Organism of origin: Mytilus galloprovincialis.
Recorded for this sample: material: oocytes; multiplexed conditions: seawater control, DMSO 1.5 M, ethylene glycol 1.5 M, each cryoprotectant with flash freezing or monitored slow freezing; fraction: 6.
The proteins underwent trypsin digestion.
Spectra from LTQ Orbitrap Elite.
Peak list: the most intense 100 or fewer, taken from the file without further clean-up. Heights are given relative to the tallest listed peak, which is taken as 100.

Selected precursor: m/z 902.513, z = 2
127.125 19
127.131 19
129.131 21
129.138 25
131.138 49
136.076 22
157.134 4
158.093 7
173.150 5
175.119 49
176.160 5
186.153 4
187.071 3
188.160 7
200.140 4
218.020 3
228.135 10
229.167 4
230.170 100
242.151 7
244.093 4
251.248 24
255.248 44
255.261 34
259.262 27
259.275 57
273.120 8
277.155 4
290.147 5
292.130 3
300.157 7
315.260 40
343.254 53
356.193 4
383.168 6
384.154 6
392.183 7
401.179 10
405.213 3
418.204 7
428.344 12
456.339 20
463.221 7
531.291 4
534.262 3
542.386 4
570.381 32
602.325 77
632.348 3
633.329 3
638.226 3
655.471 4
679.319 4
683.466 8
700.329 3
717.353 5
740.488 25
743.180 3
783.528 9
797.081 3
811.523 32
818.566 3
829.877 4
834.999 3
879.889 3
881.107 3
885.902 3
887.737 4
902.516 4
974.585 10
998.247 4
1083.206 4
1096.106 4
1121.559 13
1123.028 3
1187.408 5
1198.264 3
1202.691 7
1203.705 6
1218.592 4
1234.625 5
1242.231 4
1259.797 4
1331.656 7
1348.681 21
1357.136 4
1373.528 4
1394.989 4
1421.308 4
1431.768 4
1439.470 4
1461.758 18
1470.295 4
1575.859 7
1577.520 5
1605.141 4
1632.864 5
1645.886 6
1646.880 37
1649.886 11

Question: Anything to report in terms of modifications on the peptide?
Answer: Yes, list a TMT 6/10/11-plex tag on the N-terminus.

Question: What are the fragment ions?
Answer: 127.125 [reporter] | 127.131 [reporter] | 129.131 [reporter] | 129.138 [reporter] | 131.138 [reporter] | 136.076 [Imm-Y] | 158.093 [y1-17] | 175.119 [y1] | 187.071 [internal-DA] | 200.140 [internal-LN-28] | 228.135 [internal-LN] | 230.170 [cleaved tag] | 242.151 [internal-IQ] | 244.093 [internal-QD] | 273.120 [y2-17] | 277.155 [internal-YI] | 290.147 [y2] | 292.130 [internal-GAY] | 300.157 [internal-IDA] | 315.260 [a1] | 343.254 [b1] | 356.193 [internal-NLGA] | 392.183 [internal-YID] | 401.179 [y3-17] | 405.213 [internal-LGAY] | 418.204 [y3] | 428.344 [a2] | 456.339 [b2] | 463.221 [internal-AYID] | 531.291 [y4] | 542.386 [a3] | 570.381 [b3] | 602.325 [y5] | 655.471 [a4] | 683.466 [b4] | 700.329 [y6-17] | 717.353 [y6] | 740.488 [b5] | 783.528 [a6] | 811.523 [b6] | 902.516 [precursor(2+)] | 974.585 [b7] | 1121.559 [y10] | 1202.691 [b9] | 1203.705 [b9+i] | 1331.656 [y12-17] | 1348.681 [y12] | 1461.758 [y13]

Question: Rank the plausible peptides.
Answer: (+229.16)-LLNLGAYIDAIQDR
Confidence: very high
Could also be: n/a